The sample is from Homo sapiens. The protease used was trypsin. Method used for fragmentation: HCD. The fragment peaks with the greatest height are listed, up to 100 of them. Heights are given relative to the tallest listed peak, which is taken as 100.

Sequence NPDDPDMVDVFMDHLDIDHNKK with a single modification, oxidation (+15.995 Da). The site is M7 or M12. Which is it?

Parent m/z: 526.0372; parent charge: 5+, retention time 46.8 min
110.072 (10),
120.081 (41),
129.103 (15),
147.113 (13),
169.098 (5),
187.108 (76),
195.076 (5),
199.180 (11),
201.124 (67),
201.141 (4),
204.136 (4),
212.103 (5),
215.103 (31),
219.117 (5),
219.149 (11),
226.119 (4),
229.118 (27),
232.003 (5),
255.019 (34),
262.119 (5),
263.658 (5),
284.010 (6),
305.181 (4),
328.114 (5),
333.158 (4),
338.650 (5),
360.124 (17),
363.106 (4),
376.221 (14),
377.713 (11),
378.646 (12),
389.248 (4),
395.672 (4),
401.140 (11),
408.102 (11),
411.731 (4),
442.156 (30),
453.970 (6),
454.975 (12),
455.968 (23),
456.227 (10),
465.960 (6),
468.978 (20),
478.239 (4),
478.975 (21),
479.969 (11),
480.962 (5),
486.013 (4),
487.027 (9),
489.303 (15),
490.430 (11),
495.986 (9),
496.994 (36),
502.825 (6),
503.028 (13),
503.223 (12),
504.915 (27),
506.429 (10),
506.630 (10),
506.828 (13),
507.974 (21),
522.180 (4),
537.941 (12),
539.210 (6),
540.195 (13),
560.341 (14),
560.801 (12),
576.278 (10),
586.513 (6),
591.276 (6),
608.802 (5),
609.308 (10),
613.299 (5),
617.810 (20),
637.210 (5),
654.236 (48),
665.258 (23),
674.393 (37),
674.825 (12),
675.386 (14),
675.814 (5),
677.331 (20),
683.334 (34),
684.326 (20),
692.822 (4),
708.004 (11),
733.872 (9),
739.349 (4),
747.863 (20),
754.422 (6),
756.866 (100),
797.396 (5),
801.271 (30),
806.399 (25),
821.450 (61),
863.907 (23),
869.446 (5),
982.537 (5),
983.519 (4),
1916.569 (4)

The modified site is M7, giving NPDDPDM(ox)VDVFMDHLDIDHNKK. Looking at y11^2 at 683.334, y12^2 at 756.866 and b7 at 801.271, the match is with M7, not with M12.

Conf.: firm
Fragment ions: immonium H (110.072) | immonium F (120.081) | y1-H2O (129.103) | y1 (147.113) | b2-NH3 (195.076) | b2 (212.103) | y4^2 (263.658) | internal PDD (328.114) | internal PDM(ox) (360.124) | y6^2 (377.713) | y3 (389.248) | b4 (442.156) | y12^3 (504.915) | b5-NH3 (522.180) | y13^3 (537.941) | b5 (539.210) | internal PDDPD (540.195) | y14^3 (576.278) | y10-H2O^2 (608.802) | y15^3 (609.308) | y10^2 (617.810) | b6-NH3 (637.210) | b6 (654.236) | y11-NH3^2 (674.825) | y11^2 (683.334) | y12-H2O^2 (747.863) | y6 (754.422) | y12^2 (756.866) | y13-H2O^2 (797.396) | b7 (801.271) | y13^2 (806.399) | y14^2 (863.907) | y7 (869.446) | y8 (982.537)